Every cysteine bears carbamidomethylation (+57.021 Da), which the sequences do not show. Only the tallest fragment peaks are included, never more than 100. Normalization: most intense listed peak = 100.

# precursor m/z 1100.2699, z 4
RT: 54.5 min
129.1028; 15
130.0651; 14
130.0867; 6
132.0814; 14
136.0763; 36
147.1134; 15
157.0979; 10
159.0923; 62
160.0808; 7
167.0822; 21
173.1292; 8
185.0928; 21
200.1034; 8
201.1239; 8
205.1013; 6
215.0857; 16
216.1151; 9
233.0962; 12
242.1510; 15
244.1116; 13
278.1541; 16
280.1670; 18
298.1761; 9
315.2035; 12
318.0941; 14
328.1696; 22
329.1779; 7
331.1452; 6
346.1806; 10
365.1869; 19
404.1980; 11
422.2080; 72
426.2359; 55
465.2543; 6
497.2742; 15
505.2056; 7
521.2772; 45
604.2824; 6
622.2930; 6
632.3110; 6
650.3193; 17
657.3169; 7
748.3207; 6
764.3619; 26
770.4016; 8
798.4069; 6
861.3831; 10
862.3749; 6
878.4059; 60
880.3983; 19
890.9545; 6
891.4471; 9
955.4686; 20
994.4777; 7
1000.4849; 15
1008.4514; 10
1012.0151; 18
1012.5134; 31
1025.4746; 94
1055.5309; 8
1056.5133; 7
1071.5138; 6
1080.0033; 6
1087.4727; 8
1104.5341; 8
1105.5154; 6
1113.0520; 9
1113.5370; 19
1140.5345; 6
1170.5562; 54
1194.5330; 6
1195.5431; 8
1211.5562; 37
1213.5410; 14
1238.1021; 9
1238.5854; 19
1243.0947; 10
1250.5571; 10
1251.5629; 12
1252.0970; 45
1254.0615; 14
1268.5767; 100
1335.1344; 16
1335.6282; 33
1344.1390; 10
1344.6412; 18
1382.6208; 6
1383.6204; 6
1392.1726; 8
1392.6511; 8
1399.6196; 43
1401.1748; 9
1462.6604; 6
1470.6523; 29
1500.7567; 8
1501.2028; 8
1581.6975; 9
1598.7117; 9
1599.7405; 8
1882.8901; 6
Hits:
1. MTIFEKENFIGRQWEISDDYPSLQAMGWFNNEVGSMK (99%)
Mods: none
Precursor mass error: +6.2 ppm
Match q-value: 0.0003
Source protein: Beta-crystallin A3 (CRYBA1, P05813)
Protein positions: 126-162
Protein's organism: Homo sapiens
Residues whose order the peaks leave open: M1-T2, F4-E5, K6-F9, I10-W14, P21-S22
Matched peaks:
129.1028  y(1)-H2O
130.0867  y(1)-NH3
136.0763  immonium Y
147.1134  y(1)
157.0979  internal-VG
159.0923  immonium W
167.0822  internal-PS-H2O
173.1292  internal-IS-CO
185.0928  internal-PS
200.1034  internal-QA
201.1239  internal-IS
205.1013  a(2)
215.0857  b(2)-H2O
233.0962  b(2)
242.1510  internal-LQ
278.1541  y(2)
280.1670  internal-PSL-H2O
298.1761  internal-PSL
318.0941  internal-SDD
328.1696  b(3)-H2O
331.1452  internal-QAM
346.1806  b(3)
365.1869  y(3)
404.1980  y(4)-H2O
422.2080  y(4)
426.2359  internal-PSLQ
497.2742  internal-PSLQA
505.2056  internal-FNNE
521.2772  y(5)
604.2824  b(5)-H2O
622.2930  b(5)
632.3110  y(6)-H2O
650.3193  y(6)
764.3619  y(7)
861.3831  y(8)-NH3
878.4059  y(8)
890.9545  b(14)++
955.4686  b(15)++
1000.4849  b(25)+++
1008.4514  y(9)-NH3
1012.0151  b(16)++
1012.5134  b(16)++ isotope
1025.4746  y(9)
1055.5309  b(17)++
1104.5341  b(18)-NH3++
1113.0520  b(18)++
1140.5345  b(9)
1170.5562  b(19)++
1194.5330  y(10)-NH3
1195.5431  y(10)-NH3 isotope
1211.5562  y(10)
1250.5571  y(11)-H2O
1251.5629  y(11)-H2O isotope
1252.0970  b(20)++
1268.5767  y(11)
1335.1344  b(22)-H2O++
1335.6282  b(22)-NH3++
1344.1390  b(22)++
1344.6412  b(22)++ isotope
1399.6196  y(12)
1470.6523  y(13)
1581.6975  y(14)-NH3
1598.7117  y(14)

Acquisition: Organism of origin: Homo sapiens. Lens regions homogenized and split into water-soluble, urea-soluble and urea-insoluble fractions; reduced, alkylated, trypsin-digested, STAGE-tip cleaned; nanoLC C18 90-min gradient, Q Exactive Plus, data-dependent HCD MS/MS. Experimental condition: material: lens fiber cells; extract: urea-insoluble fraction; lens region: inner nucleus. The protease here was trypsin. For these spectra the fragmentation method was HCD.